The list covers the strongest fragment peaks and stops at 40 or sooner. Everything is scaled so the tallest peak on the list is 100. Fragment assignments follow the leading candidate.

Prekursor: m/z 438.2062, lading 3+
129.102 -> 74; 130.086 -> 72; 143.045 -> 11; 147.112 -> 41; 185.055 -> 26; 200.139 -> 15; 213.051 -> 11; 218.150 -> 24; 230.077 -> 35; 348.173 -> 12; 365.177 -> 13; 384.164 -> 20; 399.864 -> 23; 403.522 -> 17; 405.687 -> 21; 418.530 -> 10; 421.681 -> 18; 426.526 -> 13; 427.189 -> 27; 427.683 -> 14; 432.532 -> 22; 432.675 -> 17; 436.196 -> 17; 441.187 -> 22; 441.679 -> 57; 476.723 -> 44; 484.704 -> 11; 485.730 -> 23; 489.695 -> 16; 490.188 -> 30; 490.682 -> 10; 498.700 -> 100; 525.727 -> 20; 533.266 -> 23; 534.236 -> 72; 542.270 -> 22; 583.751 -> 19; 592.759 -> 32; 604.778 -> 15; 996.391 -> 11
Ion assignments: 147.112 is y1; 218.150 is y2; 436.196 is y8++; 485.730 is y9++; 542.270 is y10++; 399.864 is y11+++; 230.077 is b2; 996.391 is b9; 129.102 is y1-H2O; 130.086 is y1-NH3; 200.139 is y2-H2O; 384.164 is y7-NH3++; 427.189 is y8-H2O++; 427.683 is y8-NH3++; 476.723 is y9-H2O++; 533.266 is y10-H2O++; 213.051 is b2-NH3; 432.532 is precursor-NH3+++
Candidate: DNIVSSLDNVAK with a calcium ion in place of two protons (+37.947 Da) (unlocalised), 90%

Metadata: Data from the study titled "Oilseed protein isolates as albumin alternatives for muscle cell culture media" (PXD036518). Experimental condition: organism: Glycine max; material: soybean protein isolate; extract: alkaline extraction, acid precipitation, soluble at pH 7.2, ultrafiltration 3 kDa. Cleaved with trypsin. Instrument and fragmentation method: Orbitrap Exploris 480, HCD.